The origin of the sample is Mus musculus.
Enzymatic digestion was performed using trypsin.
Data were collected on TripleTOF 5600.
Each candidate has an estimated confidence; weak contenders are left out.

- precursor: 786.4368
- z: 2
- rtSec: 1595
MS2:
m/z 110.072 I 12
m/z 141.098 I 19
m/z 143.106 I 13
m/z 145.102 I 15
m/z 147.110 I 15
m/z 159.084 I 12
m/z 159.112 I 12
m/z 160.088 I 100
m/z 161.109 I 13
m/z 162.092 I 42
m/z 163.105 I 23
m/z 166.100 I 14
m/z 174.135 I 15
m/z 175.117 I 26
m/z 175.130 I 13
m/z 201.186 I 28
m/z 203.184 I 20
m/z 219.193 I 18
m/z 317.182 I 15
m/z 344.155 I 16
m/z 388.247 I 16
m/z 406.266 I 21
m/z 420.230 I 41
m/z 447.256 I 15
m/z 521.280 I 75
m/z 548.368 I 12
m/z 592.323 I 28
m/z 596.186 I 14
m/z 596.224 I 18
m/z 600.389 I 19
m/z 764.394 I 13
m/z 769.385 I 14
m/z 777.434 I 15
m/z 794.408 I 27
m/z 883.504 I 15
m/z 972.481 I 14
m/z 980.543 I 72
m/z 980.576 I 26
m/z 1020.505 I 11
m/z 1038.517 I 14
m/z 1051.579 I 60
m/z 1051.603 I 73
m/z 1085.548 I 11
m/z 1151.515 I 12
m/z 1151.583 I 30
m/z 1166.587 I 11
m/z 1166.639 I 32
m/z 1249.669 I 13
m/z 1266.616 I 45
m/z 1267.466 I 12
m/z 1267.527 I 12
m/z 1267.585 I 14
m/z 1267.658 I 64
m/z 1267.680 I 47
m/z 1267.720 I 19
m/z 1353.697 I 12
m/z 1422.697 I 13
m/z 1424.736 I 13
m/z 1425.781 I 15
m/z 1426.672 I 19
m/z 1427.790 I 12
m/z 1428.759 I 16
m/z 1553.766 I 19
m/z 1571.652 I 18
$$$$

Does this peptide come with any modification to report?
Yes, specifically an iTRAQ 8-plex tag on the N-terminus.

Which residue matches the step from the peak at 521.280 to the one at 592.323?
With a residue mass of 71.037, alanine (A) matches the gap of 71.043.

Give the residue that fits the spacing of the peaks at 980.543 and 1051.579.
Delta = 71.036; match: alanine (A) (residue mass 71.037).

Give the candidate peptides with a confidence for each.
[iTRAQ8plex]-TDAPGPELQALR, very strong

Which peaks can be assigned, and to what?
175.117: y1, 406.266: b1, 521.280: b2, 592.323: b3, 600.389: y5, 777.434: p-H2O 2+, 883.504: y8, 972.481: b7, 980.543: y9, 1051.579: y10, 1166.639: y11, 1267.658: b10-NH3